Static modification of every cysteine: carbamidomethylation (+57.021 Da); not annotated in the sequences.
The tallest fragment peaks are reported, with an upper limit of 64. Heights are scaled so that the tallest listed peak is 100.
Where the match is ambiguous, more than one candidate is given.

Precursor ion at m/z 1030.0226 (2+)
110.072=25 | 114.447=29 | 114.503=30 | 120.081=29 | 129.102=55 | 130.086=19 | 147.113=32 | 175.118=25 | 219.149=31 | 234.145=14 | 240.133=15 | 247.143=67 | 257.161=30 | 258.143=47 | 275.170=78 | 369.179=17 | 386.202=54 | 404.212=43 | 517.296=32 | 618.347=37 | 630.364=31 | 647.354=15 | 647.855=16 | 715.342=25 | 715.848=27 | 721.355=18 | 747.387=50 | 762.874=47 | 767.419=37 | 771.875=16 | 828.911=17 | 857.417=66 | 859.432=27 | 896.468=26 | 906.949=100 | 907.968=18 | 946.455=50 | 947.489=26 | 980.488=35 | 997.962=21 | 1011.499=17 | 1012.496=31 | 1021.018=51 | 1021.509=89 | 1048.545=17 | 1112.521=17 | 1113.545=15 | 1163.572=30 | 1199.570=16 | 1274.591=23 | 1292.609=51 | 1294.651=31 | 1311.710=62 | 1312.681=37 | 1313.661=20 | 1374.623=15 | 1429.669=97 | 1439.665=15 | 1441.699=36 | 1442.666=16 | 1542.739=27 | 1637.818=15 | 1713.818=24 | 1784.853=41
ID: VFVGNLHEDTSIETLEQK (high)
Mods: none; Calculated monoisotopic mass: 2058.0269 Da; Mass error: +1.8 ppm; Share of listed intensity explained: 78%; Backbone bonds with an ion: 16 of 17; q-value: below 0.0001
Peak annotations: y1 (147.113); y2 (275.170); y3 (404.212); y4 (517.296); y5 (618.347); y6 (747.387); y8 (947.489); y9 (1048.545); y10 (1163.572); y11 (1292.609); y12 (1429.669); y12(2+) (715.342); y14(2+) (828.911); y15 (1713.818); y15(2+) (857.417); y16(2+) (906.949); y17(2+) (980.488); b2 (247.143); b6 (630.364); b7 (767.419); b8 (896.468); b9 (1011.499); b10 (1112.521); b11 (1199.570); b13 (1441.699); b13(2+) (721.355); b14 (1542.739); b14(2+) (771.875); b16 (1784.853); y1-18 (129.102); y1-17 (130.086); y2-18 (257.161); y2-17 (258.143); y3-18 (386.202); y11-18 (1274.591); b12-18 (1294.651); b14-18(2+) (762.874); b15-18 (1637.818); a2 (219.149); precursor-18(2+) (1021.018); precursor-17(2+) (1021.509); immonium H (110.072); immonium F (120.081); y12(2+)+i (715.848)

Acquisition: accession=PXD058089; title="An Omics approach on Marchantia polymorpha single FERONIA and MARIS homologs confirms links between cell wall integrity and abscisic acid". The analysed material came from Marchantia polymorpha. Conditions of this sample: run type: fraction series; material: thallus with rhizoids; pooled conditions: Tak-1, Tak-2, Mpfer-1, Mpmri-1; extract: strong cation exchange fractionation; fraction: SCX fraction 8. Proteins were proteolysed with trypsin. Tandem mass spectra were obtained on Q Exactive Plus by means of HCD fragmentation.